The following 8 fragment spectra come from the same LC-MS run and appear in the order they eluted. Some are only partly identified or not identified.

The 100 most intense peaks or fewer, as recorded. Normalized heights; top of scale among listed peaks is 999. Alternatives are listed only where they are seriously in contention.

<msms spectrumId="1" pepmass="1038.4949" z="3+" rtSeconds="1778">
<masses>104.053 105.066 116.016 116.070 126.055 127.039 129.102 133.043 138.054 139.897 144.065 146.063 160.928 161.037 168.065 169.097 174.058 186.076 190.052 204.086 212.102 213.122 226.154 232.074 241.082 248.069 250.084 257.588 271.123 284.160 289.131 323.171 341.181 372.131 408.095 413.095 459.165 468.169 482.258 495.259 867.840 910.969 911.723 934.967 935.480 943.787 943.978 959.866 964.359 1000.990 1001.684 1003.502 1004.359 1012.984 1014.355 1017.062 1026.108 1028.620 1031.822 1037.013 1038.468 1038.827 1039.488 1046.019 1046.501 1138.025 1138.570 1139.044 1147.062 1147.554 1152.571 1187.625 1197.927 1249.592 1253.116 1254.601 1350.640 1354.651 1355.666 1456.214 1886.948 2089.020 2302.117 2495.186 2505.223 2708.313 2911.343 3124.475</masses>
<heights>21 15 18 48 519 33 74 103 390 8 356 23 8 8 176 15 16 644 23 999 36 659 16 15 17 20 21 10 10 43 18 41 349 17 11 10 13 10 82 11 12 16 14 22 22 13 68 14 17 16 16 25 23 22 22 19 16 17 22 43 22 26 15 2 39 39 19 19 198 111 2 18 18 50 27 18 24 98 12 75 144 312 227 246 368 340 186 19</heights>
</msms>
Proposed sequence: unassigned

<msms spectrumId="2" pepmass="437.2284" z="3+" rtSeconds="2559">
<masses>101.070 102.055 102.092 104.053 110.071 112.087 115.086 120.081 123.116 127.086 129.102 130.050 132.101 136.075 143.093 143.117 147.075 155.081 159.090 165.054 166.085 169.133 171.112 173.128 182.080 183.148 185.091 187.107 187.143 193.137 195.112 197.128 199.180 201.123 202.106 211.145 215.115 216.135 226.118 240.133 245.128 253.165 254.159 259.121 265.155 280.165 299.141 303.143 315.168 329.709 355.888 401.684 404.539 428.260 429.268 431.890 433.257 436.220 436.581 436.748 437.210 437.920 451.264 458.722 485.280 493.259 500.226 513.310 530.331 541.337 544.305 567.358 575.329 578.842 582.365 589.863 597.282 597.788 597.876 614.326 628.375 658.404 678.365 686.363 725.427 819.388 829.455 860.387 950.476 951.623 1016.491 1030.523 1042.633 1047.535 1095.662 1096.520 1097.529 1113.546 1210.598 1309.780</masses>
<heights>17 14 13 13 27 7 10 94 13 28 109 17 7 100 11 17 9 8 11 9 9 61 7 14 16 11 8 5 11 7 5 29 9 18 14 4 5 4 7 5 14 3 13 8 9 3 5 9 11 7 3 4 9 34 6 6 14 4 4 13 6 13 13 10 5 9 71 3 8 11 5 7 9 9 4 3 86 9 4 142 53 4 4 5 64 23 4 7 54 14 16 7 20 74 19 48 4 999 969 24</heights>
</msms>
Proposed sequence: VPPRMDYRLY
Reliability: 0.95
Runners-up: -
Peak assignments:
Imm-M 104.05
Imm-R-NH3 112.09
Imm-Y 136.08
a2 169.13
y1 182.08
int(PP) 195.11
b2 197.13
int(PR) 254.16
b4-NH3 433.26
y3 451.26
int(PRMD) 500.23
int(PPRMD) 597.28
y4 614.33
int(PRMDYR) 819.39
y6 860.39
y7 1016.49
y8-NH3 1096.52
y8-NH3 iso1 1097.53
y8 1113.55
y9 1210.60

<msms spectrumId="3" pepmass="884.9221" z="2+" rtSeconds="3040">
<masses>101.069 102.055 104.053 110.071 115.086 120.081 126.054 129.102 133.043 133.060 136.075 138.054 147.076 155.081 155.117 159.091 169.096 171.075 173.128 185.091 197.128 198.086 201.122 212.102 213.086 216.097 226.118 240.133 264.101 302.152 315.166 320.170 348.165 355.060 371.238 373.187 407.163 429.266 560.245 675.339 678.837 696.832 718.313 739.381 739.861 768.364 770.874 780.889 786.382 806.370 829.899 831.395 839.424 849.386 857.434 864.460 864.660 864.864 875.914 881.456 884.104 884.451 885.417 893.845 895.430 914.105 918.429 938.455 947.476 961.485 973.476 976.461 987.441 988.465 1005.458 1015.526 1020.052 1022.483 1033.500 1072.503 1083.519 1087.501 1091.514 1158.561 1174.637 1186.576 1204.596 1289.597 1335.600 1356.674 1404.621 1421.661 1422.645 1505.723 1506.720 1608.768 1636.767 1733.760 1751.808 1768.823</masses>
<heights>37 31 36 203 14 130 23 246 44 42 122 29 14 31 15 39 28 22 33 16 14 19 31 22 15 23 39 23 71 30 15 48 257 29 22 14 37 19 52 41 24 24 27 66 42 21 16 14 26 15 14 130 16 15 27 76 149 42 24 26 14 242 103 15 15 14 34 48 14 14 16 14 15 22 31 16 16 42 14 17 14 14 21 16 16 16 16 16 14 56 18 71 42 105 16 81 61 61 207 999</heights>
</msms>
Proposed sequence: [Gln->pyro-Glu]-QVHPDTGISSKAMGIMN
Reliability: 0.99
Runners-up: -
Peak assignments:
Imm-M 104.05
Imm-H 110.07
y1 133.06
y2 264.10
int(MGI) 302.15
a3 320.17
b3 348.17
int(AMGI) 373.19
b5 560.25
b14(2+) 696.83
b7 718.31
y15-H2O(2+) 770.87
b8 831.40
p-H2O(2+) 875.91
b9 918.43
b10-H2O 987.44
b10 1005.46
y10-H2O 1033.50
y11-NH3 1091.51
b12-H2O 1186.58
b12 1204.60
y14 1421.66
b15 1505.72
b15 iso1 1506.72
b16 1636.77
p 1768.82

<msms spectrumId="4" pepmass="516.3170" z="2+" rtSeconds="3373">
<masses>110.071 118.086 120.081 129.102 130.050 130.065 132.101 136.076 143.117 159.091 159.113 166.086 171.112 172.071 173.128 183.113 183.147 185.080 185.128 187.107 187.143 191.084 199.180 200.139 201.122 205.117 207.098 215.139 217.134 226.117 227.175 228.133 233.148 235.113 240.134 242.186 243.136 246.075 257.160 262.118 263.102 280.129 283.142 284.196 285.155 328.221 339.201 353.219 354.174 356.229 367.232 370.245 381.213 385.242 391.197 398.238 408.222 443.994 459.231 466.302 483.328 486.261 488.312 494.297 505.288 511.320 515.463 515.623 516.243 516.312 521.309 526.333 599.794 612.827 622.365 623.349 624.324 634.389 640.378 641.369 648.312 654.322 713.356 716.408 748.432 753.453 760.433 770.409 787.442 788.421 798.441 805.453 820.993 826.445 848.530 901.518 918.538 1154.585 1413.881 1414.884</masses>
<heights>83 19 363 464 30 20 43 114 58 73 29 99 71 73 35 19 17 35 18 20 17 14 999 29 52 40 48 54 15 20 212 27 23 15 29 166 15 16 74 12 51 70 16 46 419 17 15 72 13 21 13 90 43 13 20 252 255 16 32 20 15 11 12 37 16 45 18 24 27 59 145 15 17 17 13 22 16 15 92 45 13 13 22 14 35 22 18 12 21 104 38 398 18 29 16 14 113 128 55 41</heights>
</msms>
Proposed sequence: IIGNILKNF
Reliability: 0.99
Runners-up: -
Peak assignments:
Imm-F 120.08
int(IG-CO) 143.12
y1 166.09
int(IG) 171.11
int(GN) 172.07
a2 199.18
int(NI-CO) 200.14
b2 227.18
int(NI) 228.13
int(LK) 242.19
y2-H2O 262.12
y2-NH3 263.10
y2 280.13
b3 284.20
int(IGN) 285.16
int(LKN) 356.23
a4 370.25
b4-NH3 381.21
y3-NH3 391.20
b4 398.24
y3 408.22
a5 483.33
b5-NH3 494.30
b5 511.32
p(2+) 516.31
y4 521.31
y5 634.39
y6 748.43
y7-NH3 788.42
y7 805.45
b8-H2O 848.53
y8-NH3 901.52
y8 918.54

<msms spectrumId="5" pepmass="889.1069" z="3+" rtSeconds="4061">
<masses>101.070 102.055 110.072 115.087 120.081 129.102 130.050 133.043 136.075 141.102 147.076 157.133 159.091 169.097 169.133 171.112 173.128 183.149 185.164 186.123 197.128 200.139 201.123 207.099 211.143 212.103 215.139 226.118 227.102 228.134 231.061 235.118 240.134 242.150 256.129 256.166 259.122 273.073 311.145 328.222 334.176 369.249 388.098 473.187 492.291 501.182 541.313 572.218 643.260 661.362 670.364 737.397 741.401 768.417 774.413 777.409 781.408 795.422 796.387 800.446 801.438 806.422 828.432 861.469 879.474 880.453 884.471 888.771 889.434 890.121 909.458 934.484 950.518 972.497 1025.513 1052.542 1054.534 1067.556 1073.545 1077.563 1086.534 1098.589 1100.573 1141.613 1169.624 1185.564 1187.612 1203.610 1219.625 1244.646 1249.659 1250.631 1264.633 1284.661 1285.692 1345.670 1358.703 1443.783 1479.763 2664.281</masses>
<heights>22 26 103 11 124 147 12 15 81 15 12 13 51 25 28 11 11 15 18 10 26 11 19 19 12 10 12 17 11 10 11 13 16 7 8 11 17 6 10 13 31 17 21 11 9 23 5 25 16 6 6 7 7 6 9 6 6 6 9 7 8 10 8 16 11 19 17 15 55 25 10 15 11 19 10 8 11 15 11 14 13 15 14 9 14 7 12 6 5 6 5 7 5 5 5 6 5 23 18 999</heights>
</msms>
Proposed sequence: no confident match

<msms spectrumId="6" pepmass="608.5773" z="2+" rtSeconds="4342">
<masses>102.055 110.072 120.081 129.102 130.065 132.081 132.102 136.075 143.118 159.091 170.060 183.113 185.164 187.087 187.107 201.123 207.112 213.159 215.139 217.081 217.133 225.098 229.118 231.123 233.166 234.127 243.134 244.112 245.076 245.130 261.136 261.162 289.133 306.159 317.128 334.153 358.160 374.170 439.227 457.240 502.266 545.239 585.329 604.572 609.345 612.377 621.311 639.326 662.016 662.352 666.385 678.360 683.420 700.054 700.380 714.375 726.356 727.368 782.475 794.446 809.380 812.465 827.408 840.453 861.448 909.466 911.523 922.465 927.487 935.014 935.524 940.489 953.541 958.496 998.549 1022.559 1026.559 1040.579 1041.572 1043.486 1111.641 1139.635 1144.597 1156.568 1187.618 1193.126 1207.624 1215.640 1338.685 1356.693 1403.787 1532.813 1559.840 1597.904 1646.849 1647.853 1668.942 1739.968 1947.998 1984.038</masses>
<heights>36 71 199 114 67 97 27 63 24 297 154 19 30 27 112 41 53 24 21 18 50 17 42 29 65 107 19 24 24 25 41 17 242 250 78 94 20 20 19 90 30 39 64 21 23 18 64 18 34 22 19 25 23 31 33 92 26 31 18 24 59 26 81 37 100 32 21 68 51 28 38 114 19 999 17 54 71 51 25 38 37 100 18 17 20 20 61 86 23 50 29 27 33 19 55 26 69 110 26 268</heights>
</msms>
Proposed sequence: no reliable match

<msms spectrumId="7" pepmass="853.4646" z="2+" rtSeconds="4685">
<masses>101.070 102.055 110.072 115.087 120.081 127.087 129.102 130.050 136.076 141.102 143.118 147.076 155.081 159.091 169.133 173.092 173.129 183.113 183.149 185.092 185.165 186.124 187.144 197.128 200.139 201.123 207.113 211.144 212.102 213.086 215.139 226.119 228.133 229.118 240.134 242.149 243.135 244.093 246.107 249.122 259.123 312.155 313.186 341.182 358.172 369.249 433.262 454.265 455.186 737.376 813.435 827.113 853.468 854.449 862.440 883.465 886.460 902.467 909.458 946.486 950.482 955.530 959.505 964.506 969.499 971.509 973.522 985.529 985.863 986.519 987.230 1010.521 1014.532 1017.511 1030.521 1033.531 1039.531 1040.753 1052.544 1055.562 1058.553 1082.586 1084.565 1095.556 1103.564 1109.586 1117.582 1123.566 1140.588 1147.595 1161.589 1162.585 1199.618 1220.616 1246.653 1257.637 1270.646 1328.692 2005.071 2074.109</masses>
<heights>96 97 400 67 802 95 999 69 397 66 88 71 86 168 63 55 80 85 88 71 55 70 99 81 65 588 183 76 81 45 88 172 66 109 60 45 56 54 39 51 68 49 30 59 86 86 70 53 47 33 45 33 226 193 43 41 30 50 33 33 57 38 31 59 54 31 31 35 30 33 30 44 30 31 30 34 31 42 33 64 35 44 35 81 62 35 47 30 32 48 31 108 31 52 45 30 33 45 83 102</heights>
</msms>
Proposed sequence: not identified

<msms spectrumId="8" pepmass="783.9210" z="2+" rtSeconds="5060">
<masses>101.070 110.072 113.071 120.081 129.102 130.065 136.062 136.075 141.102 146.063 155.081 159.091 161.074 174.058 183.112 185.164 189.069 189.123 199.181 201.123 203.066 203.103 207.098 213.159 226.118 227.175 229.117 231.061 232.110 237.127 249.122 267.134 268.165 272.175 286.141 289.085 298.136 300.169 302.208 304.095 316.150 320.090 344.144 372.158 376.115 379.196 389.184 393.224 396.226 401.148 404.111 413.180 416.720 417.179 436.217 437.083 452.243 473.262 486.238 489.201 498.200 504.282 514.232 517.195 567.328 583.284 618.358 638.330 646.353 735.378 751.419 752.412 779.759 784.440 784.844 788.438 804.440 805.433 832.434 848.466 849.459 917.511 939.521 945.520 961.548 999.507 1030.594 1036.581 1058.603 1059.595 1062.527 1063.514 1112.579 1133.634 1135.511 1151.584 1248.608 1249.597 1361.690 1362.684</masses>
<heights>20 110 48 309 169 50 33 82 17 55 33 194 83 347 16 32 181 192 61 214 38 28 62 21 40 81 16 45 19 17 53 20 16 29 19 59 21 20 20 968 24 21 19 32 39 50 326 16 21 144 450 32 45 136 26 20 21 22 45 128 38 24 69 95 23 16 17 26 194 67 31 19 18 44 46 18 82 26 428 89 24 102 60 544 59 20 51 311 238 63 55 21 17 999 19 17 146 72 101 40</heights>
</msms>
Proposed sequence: unidentified

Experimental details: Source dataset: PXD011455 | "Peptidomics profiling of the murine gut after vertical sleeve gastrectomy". Biological source: Mus musculus. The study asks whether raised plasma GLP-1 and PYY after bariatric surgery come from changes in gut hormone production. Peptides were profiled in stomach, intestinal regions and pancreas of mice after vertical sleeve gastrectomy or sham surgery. Recorded for this sample: extract: 80% acetonitrile supernatant, HLB solid phase extraction, reduced and alkylated peptides. No protease step here; the peptides were measured undigested. Instrument used: Q Exactive.